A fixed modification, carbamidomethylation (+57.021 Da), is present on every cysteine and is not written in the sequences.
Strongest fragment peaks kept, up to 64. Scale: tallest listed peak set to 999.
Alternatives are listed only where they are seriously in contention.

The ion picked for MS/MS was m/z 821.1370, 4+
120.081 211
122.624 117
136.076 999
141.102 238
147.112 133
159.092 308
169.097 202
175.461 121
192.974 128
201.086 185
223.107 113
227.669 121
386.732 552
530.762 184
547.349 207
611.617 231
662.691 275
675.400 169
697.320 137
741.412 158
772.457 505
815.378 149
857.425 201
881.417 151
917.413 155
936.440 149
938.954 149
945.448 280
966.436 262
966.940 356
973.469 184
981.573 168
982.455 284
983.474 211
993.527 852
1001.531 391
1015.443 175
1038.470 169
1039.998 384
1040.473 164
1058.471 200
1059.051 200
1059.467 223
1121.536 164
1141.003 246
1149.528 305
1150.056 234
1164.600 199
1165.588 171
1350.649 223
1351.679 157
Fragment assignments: y1 at 147.112 | y5 at 547.349 | y6 at 675.400 | y7 at 772.457 | y7(2+) at 386.732 | y9 at 1001.531 | y10 at 1164.600 | y11 at 1350.649 | y25(3+) at 1038.470 | b2 at 169.097 | b8 at 1058.471 | b15(3+) at 611.617 | b16(2+) at 966.436 | b17(2+) at 1059.467 | b18(2+) at 1141.003 | a2 at 141.102 | immonium F at 120.081 | immonium Y at 136.076 | immonium W at 159.092 | b16(2+) iso1 at 966.940
Top candidate: APYYNYK[Carbamyl]DPAGHFHQVWYDNPQSISLK
Posterior probability: 25%
Not ruled out: none of these, probability 75%

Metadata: Sample: Homo sapiens. Sample conditions: material: colon biopsy tissue; clinical group: severe ulcerative colitis; treatment: none (no infliximab history). Cleavage enzyme: trypsin. These are HCD spectra acquired on Orbitrap Exploris 480.